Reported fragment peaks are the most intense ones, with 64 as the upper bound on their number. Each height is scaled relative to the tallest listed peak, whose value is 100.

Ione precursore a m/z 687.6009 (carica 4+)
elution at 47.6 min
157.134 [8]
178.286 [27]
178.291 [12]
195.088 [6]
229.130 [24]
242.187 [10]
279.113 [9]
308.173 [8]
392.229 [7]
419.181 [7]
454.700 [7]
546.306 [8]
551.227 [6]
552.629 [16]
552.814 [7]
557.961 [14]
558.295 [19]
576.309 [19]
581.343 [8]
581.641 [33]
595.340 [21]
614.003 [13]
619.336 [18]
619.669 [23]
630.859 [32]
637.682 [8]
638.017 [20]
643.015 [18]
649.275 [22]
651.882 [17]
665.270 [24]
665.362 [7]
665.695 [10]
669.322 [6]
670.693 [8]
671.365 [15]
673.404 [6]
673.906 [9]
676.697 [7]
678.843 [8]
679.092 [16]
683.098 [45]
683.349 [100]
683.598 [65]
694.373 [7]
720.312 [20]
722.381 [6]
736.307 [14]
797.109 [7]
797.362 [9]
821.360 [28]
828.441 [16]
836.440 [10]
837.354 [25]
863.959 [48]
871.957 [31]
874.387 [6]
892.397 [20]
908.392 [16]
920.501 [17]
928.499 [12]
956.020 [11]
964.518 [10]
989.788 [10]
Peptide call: NVKPVHQMLHSVGLDALATANDM(ox)NR (85%); NVKPVHQM(ox)LHSVGLDALATANDMNR (5%)
PTMs: oxidation on M23 | Formula: C115H191N37O37S2 | Monoisotopic mass: 2746.3643 Da | Mass error: +3.7 ppm | Explained intensity: 43% | Bond coverage: 7 of 24 | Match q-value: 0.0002 | Protein match: Sulfite reductase [NADPH] hemoprotein beta-component (cysI, Q8X7U2) | Species: Escherichia coli | Order not shown by the fragments: N1-D15, D22-R25
Fragment ions (top candidate): p-17^4+ = 683.349 | p-17^4+ M+1 = 683.598 | b(16)^2+ = 863.959 | p-18^4+ = 683.098 | y(7) = 837.354 | y(5) = 665.270 | b(16)^3+ = 576.309 | b(17)^2+ = 920.501 | b(15)^3+ = 552.629 | y(8) = 908.392 | b(15)^2+ = 828.441 | b(19)^3+ = 671.365 | y(6) = 736.307 | b(17)^3+ = 614.003 | b(18)^2+ = 956.020 | b(18)^3+ = 637.682 | y(7)^2+ = 419.181 | y(8)^2+ = 454.700 | y(4) = 551.227

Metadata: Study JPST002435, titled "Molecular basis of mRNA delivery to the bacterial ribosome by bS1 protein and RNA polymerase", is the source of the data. Species: Escherichia coli. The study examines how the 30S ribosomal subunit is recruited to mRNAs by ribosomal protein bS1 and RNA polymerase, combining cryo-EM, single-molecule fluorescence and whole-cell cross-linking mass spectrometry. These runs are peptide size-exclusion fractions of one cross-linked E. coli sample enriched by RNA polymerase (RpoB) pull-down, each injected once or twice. Conditions of this sample: fraction: peptide SEC fraction 7. The enzyme used for digestion was trypsin. Acquisition: HCD on Orbitrap Fusion Lumos.